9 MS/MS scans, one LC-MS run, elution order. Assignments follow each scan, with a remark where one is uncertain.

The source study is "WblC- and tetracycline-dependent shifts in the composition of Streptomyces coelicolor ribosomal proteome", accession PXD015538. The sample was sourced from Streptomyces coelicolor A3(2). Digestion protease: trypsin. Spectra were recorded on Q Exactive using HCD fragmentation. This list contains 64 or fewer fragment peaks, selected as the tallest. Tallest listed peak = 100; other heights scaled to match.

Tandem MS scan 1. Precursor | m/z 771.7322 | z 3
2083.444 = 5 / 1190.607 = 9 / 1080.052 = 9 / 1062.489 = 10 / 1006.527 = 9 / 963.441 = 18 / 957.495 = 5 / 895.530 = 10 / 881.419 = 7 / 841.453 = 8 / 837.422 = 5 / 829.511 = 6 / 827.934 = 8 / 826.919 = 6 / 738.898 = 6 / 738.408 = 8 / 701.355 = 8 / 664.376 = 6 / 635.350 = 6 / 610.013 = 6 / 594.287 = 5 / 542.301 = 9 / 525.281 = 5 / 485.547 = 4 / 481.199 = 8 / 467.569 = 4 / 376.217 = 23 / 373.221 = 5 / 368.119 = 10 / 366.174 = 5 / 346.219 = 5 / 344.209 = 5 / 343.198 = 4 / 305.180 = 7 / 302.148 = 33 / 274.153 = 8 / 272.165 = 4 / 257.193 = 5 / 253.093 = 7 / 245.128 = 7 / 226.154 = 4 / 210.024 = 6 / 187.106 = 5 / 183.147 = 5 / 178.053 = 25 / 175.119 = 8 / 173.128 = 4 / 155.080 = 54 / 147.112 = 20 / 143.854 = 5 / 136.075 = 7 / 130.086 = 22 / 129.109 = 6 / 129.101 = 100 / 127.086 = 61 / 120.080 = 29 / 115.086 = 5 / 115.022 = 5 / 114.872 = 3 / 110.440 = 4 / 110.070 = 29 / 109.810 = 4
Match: GPFVDDHLIKKVDTQNEAGTK via the M+1 peak
Est. probability: 99%
Alternatives: none
Modified residues: none; Matched intensity: 67%; Precursor neutral mass: 2312.175 Da (M+1 peak)
Peak labels: [(110.070, "Imm-H"), (120.080, "Imm-F"), (127.086, "a2"), (129.101, "y1-18"), (130.086, "y1-17"), (147.112, "y1"), (155.080, "b2"), (245.128, "PF internal"), (253.093, "DH internal"), (257.193, "KK internal"), (274.153, "a3"), (302.148, "b3"), (305.180, "y3"), (343.198, "KVD internal"), (366.174, "DHL internal"), (368.119, "DDH internal"), (376.217, "y4"), (481.199, "DDHL internal"), (841.453, "y15^2"), (881.419, "b8"), (963.441, "y9"), (1062.489, "y10"), (1190.607, "y11")]

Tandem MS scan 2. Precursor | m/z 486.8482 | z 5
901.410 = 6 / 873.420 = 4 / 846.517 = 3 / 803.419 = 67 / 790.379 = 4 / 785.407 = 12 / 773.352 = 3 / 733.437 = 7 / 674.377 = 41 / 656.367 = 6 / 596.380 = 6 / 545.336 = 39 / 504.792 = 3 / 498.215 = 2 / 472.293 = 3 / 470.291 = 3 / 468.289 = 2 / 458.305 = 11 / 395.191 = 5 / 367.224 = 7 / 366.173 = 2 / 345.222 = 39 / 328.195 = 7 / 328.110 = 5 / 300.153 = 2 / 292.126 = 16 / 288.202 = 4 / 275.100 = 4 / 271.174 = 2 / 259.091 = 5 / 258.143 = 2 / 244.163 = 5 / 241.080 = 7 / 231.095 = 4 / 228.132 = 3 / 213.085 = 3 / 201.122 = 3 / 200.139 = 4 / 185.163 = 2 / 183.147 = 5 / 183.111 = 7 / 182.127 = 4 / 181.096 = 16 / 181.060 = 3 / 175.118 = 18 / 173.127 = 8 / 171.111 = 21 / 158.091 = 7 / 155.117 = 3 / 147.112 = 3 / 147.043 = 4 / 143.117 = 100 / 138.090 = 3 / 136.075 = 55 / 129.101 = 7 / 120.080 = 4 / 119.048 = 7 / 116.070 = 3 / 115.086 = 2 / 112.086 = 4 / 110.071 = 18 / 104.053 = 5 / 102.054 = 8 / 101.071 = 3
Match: no confident match
Precursor neutral mass: 2429.205 Da

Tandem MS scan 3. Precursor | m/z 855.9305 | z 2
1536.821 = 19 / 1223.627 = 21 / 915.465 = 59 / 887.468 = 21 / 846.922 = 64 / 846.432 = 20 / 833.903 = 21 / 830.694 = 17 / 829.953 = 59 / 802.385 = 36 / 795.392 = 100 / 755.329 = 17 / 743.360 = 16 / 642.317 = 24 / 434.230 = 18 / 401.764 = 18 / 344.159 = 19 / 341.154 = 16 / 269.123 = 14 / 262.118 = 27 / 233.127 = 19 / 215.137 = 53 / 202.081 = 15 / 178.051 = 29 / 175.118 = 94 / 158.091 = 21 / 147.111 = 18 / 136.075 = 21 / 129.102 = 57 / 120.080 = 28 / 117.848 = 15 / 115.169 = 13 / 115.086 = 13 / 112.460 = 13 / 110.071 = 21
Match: NSREMALLPYTSTAR via the M+1 peak
Est. probability: 90%
Alternatives: none
Modified residues: none; Matched intensity: 49%; Precursor neutral mass: 1709.846 Da (M+1 peak)
Peak labels: [(136.075, "Imm-Y"), (158.091, "y1-17"), (175.118, "y1"), (202.081, "b2"), (341.154, "b3-17"), (434.230, "y4"), (795.392, "y7"), (802.385, "b7"), (846.432, "precursor-18^2"), (846.922, "precursor-17^2"), (887.468, "a8"), (915.465, "b8"), (1223.627, "y11")]

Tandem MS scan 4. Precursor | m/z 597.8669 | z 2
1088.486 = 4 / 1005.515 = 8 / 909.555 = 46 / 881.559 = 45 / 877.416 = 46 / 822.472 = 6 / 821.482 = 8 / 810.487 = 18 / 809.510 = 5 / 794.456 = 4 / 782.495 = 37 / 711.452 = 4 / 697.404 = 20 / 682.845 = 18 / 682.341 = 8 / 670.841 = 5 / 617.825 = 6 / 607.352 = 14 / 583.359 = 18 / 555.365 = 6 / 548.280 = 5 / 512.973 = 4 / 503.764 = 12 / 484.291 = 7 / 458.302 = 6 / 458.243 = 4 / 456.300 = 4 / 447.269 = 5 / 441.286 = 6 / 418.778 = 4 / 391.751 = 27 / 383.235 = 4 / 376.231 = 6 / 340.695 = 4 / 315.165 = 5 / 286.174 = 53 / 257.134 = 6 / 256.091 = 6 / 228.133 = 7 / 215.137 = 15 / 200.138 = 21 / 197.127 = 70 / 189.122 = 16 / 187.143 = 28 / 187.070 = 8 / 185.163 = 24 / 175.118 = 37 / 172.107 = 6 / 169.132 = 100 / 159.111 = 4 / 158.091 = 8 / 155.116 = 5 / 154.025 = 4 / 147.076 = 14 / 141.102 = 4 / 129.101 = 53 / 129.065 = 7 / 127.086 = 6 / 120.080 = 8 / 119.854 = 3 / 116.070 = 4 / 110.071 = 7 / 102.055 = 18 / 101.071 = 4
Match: unassigned
Precursor neutral mass: 1193.719 Da

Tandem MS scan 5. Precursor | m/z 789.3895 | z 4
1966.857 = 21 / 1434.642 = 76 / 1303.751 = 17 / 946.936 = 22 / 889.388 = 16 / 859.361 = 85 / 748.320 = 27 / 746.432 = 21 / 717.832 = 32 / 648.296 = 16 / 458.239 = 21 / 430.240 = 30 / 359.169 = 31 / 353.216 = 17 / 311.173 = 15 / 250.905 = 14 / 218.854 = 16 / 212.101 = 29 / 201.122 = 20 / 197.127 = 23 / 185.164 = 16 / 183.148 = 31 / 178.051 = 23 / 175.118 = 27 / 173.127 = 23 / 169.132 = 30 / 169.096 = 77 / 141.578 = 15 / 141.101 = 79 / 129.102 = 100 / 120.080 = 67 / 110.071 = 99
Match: APLAGTVTSVEHVPGGFVPAFNKESENNER via the M+1 peak
Est. probability: 60%
Alternatives: none of these [40%]
Precursor neutral mass: 3153.529 Da (M+1 peak)
Peak labels: [(110.071, "Imm-H"), (120.080, "Imm-F"), (141.101, "a2"), (169.096, "b2"), (169.132, "VP-28 internal"), (173.127, "TV-28 internal"), (175.118, "y1"), (197.127, "VP internal"), (201.122, "TV internal"), (212.101, "PGG internal"), (353.216, "b4"), (359.169, "PGGF internal"), (458.239, "PGGFV internal"), (717.832, "y12^2"), (748.320, "y6"), (859.361, "y7-18"), (889.388, "y16-17^2"), (1434.642, "y12")]

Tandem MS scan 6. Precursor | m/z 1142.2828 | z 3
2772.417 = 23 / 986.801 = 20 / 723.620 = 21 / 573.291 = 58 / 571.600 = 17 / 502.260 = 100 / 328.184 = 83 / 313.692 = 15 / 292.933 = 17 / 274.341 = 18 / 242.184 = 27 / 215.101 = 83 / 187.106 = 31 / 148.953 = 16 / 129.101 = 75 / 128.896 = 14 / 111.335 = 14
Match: DVLLKPVVSEKSYALLDENKYTFVVAPGSNK via the M+1 peak
Est. probability: 60%
Alternatives: none of these [40%]
Precursor neutral mass: 3423.827 Da (M+1 peak)
Peak labels: [(129.101, "y1-18"), (187.106, "a2"), (215.101, "b2"), (242.184, "LK internal"), (328.184, "b3"), (502.260, "y5"), (573.291, "y6")]

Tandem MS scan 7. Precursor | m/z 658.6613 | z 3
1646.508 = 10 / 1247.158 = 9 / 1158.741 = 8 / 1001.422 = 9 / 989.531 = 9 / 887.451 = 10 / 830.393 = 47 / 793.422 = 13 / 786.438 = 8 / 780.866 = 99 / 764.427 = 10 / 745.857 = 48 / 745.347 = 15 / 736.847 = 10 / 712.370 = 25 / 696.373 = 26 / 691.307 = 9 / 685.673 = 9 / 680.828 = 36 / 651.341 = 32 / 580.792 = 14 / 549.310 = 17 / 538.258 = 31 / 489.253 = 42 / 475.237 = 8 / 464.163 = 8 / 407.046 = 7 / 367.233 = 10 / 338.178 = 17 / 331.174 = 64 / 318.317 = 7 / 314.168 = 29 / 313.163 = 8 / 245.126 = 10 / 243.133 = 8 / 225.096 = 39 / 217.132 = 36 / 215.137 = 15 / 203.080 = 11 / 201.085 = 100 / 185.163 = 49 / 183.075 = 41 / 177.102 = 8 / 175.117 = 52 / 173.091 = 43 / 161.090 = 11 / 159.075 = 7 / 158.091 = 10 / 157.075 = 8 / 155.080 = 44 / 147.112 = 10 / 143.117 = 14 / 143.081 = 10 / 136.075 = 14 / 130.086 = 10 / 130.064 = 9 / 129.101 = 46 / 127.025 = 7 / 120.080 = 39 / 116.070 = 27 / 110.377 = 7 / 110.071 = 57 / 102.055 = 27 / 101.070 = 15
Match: EALVAEAEELARSDQWR via the M+1 peak
Est. probability: 99%
Alternatives: none
Modified residues: none; Matched intensity: 40%; Precursor neutral mass: 1972.962 Da (M+1 peak)
Peak labels: [(101.070, "Imm-Q"), (102.055, "a1"), (158.091, "y1-17"), (173.091, "a2"), (175.117, "y1"), (183.075, "b2-18"), (201.085, "b2"), (245.126, "y3^2"), (314.168, "b3"), (489.253, "y3"), (580.792, "y9^2"), (680.828, "y11^2"), (691.307, "y5"), (745.347, "y12^2"), (780.866, "y13^2"), (830.393, "y14^2")]

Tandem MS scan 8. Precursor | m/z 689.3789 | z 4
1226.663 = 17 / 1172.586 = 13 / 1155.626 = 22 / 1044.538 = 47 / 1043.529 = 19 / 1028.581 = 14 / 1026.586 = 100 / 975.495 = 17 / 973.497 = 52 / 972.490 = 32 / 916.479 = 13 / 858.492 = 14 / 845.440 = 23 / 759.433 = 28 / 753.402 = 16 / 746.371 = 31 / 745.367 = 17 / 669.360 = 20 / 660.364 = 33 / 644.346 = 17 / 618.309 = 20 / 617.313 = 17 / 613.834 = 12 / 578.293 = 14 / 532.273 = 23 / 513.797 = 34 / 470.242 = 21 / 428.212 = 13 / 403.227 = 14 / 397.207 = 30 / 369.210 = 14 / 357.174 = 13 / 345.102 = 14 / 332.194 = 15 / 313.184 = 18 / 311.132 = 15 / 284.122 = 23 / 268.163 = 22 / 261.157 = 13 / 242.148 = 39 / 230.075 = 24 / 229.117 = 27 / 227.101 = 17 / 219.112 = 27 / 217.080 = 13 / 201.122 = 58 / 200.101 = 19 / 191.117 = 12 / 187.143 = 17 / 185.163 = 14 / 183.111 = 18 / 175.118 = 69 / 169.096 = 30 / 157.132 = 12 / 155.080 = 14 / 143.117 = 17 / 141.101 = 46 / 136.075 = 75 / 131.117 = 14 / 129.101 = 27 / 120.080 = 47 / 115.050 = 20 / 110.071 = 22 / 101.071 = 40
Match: KK(cam)PEGIYSVIDLQAEPAVVKELDR
Est. probability: 20%
Alternatives: KKPEGIYSVID(cam)LQAEPAVVKELDR [5%]; none of these [75%]
Precursor neutral mass: 2753.486 Da
Peak labels under the best match: [(101.071, "Imm-Q"), (136.075, "Imm-Y"), (175.118, "y1"), (268.163, "PAV internal"), (284.122, "PEG internal"), (313.184, "LQA internal"), (357.174, "DLQ internal"), (397.207, "PEGI internal"), (403.227, "y3"), (428.212, "DLQA internal"), (513.797, "y9^2"), (532.273, "y4"), (613.834, "y11^2"), (644.346, "b11^2"), (660.364, "y5"), (759.433, "y6"), (858.492, "y7"), (1026.586, "y9"), (1155.626, "y10"), (1226.663, "y11")]

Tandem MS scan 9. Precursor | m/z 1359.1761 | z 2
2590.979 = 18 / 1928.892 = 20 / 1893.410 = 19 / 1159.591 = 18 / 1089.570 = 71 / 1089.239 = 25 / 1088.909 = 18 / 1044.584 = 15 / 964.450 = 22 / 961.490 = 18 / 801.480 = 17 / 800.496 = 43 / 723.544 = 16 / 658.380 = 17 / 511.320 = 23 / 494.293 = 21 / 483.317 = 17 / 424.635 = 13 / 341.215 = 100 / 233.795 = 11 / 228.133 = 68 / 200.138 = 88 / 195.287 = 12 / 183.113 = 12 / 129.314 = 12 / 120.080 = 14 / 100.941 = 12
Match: NLLVAFMPWEGHNYEDAIILSQR via the M+1 peak
Est. probability: 85%
Alternatives: none of these [15%]
Modified residues: none; Matched intensity: 56%; Precursor neutral mass: 2716.338 Da (M+1 peak)
Peak labels: [(120.080, "Imm-F"), (200.138, "a2"), (228.133, "b2"), (341.215, "b3"), (494.293, "b5-17"), (511.320, "b5"), (658.380, "b6"), (800.496, "y7"), (964.450, "y16^2"), (1044.584, "y9")]